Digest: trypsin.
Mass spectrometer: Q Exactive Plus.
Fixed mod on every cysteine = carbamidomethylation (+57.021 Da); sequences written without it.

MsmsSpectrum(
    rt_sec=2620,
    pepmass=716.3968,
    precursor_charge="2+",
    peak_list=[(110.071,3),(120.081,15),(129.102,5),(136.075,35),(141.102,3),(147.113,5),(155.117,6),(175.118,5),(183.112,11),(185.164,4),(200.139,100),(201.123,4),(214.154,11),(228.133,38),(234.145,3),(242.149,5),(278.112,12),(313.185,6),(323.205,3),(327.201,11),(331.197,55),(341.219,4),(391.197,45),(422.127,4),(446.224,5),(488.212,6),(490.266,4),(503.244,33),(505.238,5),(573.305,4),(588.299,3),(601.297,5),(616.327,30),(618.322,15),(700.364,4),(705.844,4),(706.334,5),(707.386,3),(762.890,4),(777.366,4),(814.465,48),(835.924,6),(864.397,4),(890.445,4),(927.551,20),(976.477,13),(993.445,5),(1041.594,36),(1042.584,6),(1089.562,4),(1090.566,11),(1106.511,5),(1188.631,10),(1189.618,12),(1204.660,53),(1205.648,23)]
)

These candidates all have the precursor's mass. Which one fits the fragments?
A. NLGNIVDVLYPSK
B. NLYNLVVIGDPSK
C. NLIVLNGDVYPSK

Final answer: B, NLYNLVVIGDPSK. For the b and y ions, the match counts are 5 for A, 14 for B and 6 for C.

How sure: 99%
Explained peaks:
ion	m/z
y1-H2O	129.102
immonium Y	136.075
y1	147.113
a2	200.139
b2	228.133
y2	234.145
int(YN)	278.112
y3-H2O	313.185
int(NLV)	327.201
y3	331.197
b3	391.197
y4	446.224
b4-NH3	488.212
int(YNLV)	490.266
y5	503.244
b4	505.238
b5-NH3	601.297
y6	616.327
b5	618.322
b6-NH3	700.364
precursor-H2O(2+)	707.386
y8	814.465
y9	927.551
y10	1041.594
y11	1204.660